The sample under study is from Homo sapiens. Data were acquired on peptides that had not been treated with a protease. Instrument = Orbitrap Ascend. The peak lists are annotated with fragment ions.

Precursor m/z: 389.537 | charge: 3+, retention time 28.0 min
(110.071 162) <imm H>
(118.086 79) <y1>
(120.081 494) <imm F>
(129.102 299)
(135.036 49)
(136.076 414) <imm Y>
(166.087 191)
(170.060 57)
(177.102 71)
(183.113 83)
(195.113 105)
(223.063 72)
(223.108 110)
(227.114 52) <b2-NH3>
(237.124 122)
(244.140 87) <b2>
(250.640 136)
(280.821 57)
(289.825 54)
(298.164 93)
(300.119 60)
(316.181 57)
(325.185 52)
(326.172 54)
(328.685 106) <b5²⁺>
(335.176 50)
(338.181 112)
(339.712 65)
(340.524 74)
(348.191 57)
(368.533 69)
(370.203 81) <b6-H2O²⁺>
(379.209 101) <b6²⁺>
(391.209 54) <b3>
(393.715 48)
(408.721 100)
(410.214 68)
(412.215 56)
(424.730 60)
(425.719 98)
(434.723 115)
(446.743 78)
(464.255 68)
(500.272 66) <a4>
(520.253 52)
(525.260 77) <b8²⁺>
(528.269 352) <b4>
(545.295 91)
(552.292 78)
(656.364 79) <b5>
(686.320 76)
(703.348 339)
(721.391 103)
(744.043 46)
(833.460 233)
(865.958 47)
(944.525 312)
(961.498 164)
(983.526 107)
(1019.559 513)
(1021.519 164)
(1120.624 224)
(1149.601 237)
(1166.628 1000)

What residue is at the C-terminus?
Valine (V)

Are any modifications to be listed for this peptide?
No modifications to list.

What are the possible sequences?
SRFHKTYEV 0.99

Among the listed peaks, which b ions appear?
b2, b3, b4, b5, b6 and b8.